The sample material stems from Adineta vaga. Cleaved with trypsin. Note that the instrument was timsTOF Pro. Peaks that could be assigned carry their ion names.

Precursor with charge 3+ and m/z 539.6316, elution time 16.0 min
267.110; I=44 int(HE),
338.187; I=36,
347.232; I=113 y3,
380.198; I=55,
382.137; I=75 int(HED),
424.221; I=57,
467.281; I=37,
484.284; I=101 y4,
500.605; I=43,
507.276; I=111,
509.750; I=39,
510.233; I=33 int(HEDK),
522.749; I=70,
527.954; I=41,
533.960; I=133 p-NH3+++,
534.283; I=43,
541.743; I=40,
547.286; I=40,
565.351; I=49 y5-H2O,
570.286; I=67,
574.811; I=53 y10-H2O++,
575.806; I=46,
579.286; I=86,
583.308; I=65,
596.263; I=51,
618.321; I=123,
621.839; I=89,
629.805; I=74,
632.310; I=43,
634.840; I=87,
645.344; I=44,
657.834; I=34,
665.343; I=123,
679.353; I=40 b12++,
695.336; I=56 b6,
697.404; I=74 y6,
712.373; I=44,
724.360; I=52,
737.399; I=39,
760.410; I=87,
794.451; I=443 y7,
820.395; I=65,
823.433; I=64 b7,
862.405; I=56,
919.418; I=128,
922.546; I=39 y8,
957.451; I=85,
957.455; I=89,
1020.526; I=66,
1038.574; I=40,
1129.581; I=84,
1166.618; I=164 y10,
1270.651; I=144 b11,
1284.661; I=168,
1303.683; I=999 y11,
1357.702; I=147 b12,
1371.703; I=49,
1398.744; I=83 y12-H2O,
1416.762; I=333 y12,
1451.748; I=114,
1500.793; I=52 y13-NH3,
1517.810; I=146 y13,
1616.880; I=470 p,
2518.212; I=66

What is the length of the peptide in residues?
14 residues long.

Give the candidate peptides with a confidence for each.
VTIHEDKPNVHSLK - confident, 99%

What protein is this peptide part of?
Ig-like domain-containing protein (XAT740_LOCUS19647, A0A814QZZ7, Adineta ricciae), residues 3214 to 3227; the same sequence is also encoded elsewhere (other genes: 9).

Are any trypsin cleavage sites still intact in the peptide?
None.

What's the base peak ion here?
The signal at m/z 1303.683 corresponds to y11, namely the last 11 residues (HEDKPNVHSLK), charge 1+.

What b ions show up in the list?
b6, b7, b11 and b12.